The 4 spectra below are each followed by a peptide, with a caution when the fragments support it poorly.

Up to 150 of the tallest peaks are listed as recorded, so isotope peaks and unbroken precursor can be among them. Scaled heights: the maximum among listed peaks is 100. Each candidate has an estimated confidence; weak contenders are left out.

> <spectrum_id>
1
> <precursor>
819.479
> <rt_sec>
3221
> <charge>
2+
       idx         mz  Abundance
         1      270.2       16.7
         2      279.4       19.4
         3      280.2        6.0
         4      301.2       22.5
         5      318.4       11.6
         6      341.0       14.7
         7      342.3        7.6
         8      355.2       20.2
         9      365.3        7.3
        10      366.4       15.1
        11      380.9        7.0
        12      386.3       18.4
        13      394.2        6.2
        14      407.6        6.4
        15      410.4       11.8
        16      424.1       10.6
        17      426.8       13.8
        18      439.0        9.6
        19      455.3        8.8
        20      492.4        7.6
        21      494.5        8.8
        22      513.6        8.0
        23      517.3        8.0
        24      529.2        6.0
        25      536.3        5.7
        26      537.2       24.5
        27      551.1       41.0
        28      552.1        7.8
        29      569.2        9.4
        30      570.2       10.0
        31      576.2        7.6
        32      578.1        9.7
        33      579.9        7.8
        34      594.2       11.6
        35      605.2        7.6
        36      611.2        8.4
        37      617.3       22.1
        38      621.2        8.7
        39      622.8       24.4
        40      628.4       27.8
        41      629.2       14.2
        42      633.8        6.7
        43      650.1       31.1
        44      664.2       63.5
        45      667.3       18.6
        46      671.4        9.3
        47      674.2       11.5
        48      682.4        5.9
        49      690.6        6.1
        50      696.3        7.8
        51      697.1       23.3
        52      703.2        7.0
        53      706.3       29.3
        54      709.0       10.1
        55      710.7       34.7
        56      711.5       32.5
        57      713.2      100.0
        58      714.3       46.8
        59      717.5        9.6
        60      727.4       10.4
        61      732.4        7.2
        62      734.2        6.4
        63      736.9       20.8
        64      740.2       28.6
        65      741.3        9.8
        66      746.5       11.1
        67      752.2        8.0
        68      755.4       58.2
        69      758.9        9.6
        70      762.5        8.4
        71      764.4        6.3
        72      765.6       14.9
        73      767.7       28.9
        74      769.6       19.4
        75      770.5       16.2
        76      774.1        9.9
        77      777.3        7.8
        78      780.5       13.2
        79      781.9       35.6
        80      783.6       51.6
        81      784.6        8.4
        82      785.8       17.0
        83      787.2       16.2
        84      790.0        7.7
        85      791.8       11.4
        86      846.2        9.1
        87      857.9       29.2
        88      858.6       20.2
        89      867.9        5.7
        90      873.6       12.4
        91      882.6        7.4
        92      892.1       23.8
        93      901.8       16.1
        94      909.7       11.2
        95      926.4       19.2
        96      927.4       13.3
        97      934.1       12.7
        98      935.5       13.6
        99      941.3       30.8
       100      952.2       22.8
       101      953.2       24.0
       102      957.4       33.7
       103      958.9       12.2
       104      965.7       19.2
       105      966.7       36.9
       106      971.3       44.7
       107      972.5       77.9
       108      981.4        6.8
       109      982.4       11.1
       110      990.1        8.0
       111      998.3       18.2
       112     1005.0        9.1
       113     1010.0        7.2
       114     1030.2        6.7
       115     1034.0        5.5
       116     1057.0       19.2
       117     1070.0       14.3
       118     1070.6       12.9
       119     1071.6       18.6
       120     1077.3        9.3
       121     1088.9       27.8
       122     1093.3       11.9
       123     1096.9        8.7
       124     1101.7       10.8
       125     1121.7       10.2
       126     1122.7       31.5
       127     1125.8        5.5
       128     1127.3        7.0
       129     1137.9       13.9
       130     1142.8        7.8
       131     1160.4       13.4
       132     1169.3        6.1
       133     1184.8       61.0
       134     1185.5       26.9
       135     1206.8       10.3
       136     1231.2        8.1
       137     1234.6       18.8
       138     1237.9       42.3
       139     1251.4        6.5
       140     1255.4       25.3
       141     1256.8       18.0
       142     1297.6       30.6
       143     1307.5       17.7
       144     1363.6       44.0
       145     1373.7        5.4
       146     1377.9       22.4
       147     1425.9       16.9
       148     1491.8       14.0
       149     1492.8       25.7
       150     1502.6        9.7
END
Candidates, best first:
* VLGIANVLFH[+57.0215]LEQK (probable, 90%)
Marked peaks: 517.3 y(4), 971.3 y(7), 1070.6 y(8), 1184.8 y(9), 628.4 y(10)++, 1425.9 y(12), 713.2 y(12)++, 270.2 b(3), 667.3 b(7), 780.5 b(8), 1121.7 b(10), 1234.6 b(11), 1363.6 b(12), 1491.8 b(13), 365.3 b(4)-H2O, 551.1 b(6)-NH3, 762.5 b(8)-H2O, 355.2 a(4), 552.1 b(6)-NH3 iso1

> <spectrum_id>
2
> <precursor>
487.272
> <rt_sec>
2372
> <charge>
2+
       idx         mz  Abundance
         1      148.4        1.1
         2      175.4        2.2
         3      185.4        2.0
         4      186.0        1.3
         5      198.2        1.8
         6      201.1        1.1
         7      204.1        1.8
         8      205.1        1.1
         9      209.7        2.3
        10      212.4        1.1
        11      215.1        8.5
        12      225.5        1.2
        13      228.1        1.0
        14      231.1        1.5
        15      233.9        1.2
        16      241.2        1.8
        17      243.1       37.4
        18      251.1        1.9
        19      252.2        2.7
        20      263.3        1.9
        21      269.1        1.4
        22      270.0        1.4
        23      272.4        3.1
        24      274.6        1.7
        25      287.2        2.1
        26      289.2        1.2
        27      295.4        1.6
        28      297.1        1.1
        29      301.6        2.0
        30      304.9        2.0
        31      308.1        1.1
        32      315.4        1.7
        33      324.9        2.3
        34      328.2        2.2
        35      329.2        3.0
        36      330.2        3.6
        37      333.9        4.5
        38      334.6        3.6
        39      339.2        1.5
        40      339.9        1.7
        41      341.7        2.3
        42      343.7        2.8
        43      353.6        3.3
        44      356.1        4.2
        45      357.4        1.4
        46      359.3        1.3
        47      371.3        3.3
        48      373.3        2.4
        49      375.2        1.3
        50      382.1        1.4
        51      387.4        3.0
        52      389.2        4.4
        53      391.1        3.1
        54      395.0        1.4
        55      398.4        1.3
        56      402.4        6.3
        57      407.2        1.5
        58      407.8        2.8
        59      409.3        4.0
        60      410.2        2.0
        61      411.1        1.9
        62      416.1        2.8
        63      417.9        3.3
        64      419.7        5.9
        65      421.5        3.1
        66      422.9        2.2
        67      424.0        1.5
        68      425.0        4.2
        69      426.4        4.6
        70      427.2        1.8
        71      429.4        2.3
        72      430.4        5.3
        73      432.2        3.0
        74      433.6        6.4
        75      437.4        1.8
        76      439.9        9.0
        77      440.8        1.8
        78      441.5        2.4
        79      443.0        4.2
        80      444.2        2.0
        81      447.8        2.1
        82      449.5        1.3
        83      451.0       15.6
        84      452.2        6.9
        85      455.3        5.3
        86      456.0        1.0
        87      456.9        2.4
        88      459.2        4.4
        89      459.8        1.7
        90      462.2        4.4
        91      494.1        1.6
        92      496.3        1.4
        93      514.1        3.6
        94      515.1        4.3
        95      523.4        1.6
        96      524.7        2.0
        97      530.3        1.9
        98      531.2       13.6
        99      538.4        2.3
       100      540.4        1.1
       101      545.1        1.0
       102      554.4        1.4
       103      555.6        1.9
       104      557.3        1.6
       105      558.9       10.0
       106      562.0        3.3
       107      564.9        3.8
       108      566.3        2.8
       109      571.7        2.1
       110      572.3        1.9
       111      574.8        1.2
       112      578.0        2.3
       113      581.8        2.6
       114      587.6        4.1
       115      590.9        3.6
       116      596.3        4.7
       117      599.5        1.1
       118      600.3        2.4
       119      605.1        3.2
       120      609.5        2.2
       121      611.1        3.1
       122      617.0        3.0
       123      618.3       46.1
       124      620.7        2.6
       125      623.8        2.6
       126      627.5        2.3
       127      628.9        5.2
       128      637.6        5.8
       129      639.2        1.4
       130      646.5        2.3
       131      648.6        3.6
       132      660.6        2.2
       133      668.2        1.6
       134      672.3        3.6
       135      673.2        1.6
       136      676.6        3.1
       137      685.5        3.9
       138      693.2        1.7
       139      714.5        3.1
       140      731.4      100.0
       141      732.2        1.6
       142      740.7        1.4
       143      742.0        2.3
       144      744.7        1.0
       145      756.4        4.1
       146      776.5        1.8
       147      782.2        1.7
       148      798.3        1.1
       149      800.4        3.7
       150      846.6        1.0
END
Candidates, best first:
* IEISELNR (probable, 90%)
Marked peaks: 531.2 y(4), 618.3 y(5), 731.4 y(6), 243.1 b(2), 356.1 b(3), 685.5 b(6), 600.3 y(5)-H2O, 215.1 a(2), 328.2 a(3)

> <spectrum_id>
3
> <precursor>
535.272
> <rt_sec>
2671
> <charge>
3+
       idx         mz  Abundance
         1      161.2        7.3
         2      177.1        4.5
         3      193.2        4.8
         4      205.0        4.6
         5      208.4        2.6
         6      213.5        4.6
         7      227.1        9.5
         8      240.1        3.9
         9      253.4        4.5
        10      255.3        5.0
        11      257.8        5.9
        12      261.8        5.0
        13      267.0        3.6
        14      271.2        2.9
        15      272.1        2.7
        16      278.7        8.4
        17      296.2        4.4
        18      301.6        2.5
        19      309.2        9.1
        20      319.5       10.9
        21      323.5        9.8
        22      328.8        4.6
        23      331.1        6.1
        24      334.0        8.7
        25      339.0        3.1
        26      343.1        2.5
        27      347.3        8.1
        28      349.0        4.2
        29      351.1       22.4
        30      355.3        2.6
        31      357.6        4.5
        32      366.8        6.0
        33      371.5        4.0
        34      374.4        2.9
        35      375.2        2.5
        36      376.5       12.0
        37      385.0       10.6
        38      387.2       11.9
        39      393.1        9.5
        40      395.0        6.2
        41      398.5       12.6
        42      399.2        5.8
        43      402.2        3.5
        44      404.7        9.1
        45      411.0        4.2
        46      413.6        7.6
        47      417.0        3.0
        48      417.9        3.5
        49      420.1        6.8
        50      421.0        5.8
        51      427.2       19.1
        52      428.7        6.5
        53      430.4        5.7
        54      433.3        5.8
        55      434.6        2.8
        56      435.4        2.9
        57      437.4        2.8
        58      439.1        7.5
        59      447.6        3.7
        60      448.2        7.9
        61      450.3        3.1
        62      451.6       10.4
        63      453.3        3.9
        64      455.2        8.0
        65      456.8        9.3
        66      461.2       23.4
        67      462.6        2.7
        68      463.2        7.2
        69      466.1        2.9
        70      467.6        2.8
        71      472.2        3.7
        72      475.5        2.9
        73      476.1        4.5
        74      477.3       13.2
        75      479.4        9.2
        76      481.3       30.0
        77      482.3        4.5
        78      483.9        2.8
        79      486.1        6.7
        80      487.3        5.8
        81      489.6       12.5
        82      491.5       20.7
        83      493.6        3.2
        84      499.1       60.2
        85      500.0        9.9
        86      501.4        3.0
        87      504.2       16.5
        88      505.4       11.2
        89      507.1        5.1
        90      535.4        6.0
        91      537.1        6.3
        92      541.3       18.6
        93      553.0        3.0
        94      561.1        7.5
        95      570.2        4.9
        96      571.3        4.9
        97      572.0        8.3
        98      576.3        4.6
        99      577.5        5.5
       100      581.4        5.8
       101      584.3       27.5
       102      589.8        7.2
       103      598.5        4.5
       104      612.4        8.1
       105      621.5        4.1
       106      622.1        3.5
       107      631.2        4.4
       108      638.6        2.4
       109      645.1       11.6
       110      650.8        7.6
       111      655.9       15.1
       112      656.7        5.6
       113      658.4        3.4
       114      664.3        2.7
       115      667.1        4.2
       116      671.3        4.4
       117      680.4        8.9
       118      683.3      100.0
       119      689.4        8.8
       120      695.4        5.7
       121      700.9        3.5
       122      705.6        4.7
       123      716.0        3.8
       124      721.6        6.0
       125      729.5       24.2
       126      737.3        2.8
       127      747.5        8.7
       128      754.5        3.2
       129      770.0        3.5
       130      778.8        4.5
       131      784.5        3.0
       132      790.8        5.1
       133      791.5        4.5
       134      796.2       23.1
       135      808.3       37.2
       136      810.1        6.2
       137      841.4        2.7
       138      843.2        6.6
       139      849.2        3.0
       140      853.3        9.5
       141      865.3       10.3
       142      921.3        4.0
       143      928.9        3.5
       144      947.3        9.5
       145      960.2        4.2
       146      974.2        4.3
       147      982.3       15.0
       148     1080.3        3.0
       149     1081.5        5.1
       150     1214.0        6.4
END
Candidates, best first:
* [+57.0215]-VPSENVLGEVGDGFK (likely, 70%)
* other (unlikely, 30%)
Marked peaks: 351.1 y(3), 466.1 y(4), 376.5 y(7)++, 808.3 y(8), 404.7 y(8)++, 921.3 y(9), 461.2 y(9)++, 584.3 b(5), 683.3 b(6), 796.2 b(7), 398.5 b(7)++, 853.3 b(8), 427.2 b(8)++, 982.3 b(9), 491.5 b(9)++, 1081.5 b(10), 541.3 b(10)++, 655.9 b(13)++, 729.5 b(14)++, 334.0 y(3)-NH3

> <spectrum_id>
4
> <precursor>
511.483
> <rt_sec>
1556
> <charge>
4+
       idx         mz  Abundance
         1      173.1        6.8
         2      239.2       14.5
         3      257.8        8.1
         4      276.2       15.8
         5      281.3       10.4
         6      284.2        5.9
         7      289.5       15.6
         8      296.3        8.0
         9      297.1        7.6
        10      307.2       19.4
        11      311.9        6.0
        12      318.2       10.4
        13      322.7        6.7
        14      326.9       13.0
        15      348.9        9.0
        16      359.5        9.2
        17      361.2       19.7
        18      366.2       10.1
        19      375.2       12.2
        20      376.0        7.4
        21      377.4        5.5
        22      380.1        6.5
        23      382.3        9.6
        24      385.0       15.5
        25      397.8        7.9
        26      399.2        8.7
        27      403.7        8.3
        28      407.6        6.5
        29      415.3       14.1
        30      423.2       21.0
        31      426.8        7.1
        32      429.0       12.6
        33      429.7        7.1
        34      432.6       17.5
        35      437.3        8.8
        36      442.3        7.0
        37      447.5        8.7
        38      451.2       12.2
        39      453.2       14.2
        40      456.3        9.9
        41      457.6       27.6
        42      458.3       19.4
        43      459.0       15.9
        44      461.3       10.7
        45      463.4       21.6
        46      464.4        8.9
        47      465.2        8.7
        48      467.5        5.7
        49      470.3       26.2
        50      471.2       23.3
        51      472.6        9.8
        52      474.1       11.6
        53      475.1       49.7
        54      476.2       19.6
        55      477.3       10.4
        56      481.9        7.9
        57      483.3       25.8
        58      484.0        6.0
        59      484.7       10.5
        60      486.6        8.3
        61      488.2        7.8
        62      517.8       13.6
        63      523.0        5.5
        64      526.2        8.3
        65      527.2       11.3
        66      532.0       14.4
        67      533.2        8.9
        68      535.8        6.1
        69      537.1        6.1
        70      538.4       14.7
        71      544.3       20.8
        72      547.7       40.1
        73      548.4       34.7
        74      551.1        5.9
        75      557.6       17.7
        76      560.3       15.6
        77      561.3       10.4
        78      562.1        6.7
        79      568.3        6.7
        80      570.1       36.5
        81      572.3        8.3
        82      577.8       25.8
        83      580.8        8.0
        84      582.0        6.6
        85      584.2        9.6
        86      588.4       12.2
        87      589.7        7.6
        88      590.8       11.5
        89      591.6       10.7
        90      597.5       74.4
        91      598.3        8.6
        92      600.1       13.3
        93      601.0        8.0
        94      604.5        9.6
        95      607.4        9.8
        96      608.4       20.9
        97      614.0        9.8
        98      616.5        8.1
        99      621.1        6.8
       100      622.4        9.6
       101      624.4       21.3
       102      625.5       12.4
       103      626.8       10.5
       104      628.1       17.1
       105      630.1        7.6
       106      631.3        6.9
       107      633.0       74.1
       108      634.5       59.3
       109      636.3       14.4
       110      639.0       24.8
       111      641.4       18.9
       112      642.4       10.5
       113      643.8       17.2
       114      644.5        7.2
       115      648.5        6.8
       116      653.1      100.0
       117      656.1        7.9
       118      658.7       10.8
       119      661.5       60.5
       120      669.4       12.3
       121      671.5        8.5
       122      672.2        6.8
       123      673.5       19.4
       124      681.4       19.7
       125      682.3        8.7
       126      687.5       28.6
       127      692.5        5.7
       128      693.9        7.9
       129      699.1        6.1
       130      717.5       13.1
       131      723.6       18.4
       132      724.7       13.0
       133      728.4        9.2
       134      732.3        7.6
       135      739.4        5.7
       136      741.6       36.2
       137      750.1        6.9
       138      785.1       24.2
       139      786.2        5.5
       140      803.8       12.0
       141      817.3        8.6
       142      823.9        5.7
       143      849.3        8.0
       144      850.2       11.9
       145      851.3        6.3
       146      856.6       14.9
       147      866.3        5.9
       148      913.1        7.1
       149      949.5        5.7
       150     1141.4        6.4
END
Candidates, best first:
* HSSYSC[+57.0215]QVTHEGH[+57.0215]TVEK (possible, 40%)
* HSSYSC[+57.0215]QVTH[+57.0215]EGHTVEK (unlikely, 25%)
* HSSYSC[+57.0215]QVTHE[+57.0215]GHTVEK (unlikely, 10%)
* other (unlikely, 25%)
These differ only in where the modification sits.
Marked peaks (top candidate): 276.2 y(2), 375.2 y(3), 547.7 y(9)++, 597.5 y(10)++, 661.5 y(11)++, 741.6 y(12)++, 785.1 y(13)++, 866.3 y(14)++, 850.2 b(7), 949.5 b(8), 687.5 b(12)++, 633.0 b(16)+++, 284.2 a(3), 475.1 b(4) or b(8)++, 851.3 b(7) iso1

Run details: Organism of origin: Mus musculus. Ventricular lysates immunoprecipitated (anti-RyR2, IgG or beads only) on Protein G agarose, SDS-PAGE, lanes cut into 10 slices, in-gel digestion; nanoLC-MS/MS on LTQ Orbitrap Discovery; MaxQuant LFQ and Proteome Discoverer PSM counts. Sample details: material: heart ventricle lysate. Enzymatic digestion was performed using trypsin. MS/MS on LTQ Orbitrap Discovery, fragmentation by CID. Fragment masses are of low resolution, good to about 0.5 m/z.